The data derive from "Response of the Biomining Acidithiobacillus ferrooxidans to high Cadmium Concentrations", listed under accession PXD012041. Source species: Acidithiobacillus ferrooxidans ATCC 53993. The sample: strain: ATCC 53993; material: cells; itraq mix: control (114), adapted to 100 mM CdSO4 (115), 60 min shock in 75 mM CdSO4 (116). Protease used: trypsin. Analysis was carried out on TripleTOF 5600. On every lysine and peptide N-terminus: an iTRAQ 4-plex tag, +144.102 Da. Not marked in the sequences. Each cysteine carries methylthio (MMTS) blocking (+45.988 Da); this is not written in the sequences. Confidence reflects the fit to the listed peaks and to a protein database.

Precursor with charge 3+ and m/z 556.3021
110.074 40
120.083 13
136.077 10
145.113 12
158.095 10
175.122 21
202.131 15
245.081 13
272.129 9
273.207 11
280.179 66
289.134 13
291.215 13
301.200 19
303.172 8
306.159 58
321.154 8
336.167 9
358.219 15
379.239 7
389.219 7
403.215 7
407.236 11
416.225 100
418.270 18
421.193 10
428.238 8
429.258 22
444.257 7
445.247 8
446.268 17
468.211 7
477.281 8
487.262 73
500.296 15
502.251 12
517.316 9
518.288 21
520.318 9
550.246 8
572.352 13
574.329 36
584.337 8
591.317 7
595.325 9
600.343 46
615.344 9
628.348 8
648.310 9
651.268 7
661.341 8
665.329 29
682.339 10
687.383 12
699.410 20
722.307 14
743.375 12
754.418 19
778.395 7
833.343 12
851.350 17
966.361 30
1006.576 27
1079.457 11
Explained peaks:
429.258 → b(4)
175.122 → y(1)
754.418 → y(6)
358.219 → b(3)
500.296 → b(5)
120.083 → immonium F
743.375 → b(8)
136.077 → immonium Y
158.095 → y(1)-NH3
628.348 → b(7)
321.154 → y(2)-NH3
Likeliest peptide: AAAAAGADAVGLVFYR (prob. 0.90)
PTMs: only the fixed ones
Chemical formula: C73[13C]3H119N20[15N]O21
Precursor mass error: -6.9 ppm
Explained intensity: 13%
Cleavages seen: 7 of 15
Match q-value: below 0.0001
Protein match: N-(5'-phosphoribosyl)anthranilate isomerase (trpF, B7J4T0)
Residues: 19-34
Observed mass: 1665.884 Da
Stretches of unproven order: A1-A3, G6-A7, A9-V10, G11-Y15